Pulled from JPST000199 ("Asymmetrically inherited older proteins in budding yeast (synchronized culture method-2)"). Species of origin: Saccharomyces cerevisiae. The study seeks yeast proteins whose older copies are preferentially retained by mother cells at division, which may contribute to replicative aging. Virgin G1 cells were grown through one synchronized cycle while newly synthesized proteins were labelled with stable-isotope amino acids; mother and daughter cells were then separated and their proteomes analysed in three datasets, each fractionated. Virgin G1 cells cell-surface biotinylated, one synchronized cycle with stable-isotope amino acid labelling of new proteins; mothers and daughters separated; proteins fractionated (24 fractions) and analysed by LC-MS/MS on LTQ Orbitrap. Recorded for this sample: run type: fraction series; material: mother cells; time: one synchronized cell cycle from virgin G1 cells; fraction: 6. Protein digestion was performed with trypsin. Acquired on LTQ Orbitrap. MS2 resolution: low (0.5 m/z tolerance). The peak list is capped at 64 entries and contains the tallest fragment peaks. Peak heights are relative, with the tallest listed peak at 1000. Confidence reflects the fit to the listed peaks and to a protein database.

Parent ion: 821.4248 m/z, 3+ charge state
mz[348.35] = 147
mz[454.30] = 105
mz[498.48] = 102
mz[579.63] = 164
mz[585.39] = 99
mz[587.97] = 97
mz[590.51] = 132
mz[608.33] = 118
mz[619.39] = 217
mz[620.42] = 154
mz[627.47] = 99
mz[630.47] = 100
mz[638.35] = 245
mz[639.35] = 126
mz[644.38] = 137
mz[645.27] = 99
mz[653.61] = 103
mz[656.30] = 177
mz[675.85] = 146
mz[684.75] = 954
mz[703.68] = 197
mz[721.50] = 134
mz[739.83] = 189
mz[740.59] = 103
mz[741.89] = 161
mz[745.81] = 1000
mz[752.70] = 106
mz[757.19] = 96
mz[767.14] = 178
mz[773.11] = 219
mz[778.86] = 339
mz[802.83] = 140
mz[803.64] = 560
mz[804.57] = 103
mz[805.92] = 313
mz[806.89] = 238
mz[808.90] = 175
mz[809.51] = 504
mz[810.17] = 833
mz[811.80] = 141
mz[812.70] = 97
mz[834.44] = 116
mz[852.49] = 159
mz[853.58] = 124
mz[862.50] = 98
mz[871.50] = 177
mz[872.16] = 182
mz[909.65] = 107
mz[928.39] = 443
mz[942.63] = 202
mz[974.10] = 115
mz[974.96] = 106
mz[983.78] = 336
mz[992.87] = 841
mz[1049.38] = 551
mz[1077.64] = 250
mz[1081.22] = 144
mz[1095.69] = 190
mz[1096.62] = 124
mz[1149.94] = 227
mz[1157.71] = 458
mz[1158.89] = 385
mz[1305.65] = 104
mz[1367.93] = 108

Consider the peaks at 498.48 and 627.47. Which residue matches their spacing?
The two peaks differ by 128.99; this matches glutamate (E), residue mass 129.04.

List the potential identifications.
EVHLELMKDPISQDSLETIHK
Confidence: 0.99

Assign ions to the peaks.
348.35 [b3-H2O] | 498.48 [y4] | 579.63 [y10(2+)] | 587.97 [b10-H2O(2+)] | 608.33 [b5] | 619.39 [y16(3+)] | 627.47 [y5] | 653.61 [b11(2+)] | 684.75 [y12(2+)] | 721.50 [b6] | 741.89 [y13(2+)] | 745.81 [y19(3+)] | 778.86 [y20(3+)] | 805.92 [y14(2+)] | 809.51 [b14-H2O(2+) or y7-H2O] | 834.44 [b7-H2O] | 852.49 [b7] | 871.50 [y15(2+)] | 909.65 [b16-H2O(2+)] | 928.39 [y16(2+)] | 942.63 [y8] | 974.10 [b17-H2O(2+)] | 992.87 [y17(2+)] | 1049.38 [y18(2+)] | 1077.64 [b9-H2O] | 1081.22 [b19-H2O(2+)] | 1095.69 [b9] | 1096.62 [b9 isotope] | 1157.71 [y10] | 1305.65 [b11] | 1367.93 [y12]